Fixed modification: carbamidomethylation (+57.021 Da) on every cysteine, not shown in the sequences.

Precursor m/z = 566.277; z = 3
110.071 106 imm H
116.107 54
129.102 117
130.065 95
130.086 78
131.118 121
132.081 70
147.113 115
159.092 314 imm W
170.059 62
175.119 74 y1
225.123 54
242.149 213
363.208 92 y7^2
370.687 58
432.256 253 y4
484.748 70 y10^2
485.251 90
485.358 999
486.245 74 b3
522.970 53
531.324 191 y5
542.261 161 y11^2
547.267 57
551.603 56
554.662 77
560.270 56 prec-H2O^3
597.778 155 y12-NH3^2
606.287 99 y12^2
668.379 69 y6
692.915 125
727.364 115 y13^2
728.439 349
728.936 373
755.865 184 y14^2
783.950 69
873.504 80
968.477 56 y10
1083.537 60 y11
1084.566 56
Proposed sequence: WGK(gg)QDGGEGHVGTVR
Assignment confidence: confident, 99%
Mods: a diglycine remnant of ubiquitin on K3
Intensity explained: 38%
Backbone bonds with an ion: 10 of 14
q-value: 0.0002
Species: Homo sapiens
Measured neutral mass: 1695.809 Da
Residues whose order the peaks leave open: G6-E8, G12-V14

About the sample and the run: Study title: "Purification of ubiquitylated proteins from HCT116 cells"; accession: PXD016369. The sample was prepared from Homo sapiens. Urea lysis with bortezomib; ubiquitylated proteins captured with biotinylated TR-TUBE and streptavidin beads, trypsin digestion, K-ε-GG antibody enrichment of di-Gly peptides, SDB/GC desalting; label-free LC-MS/MS on Q Exactive. The proteins were cleaved with trypsin. Run on Q Exactive.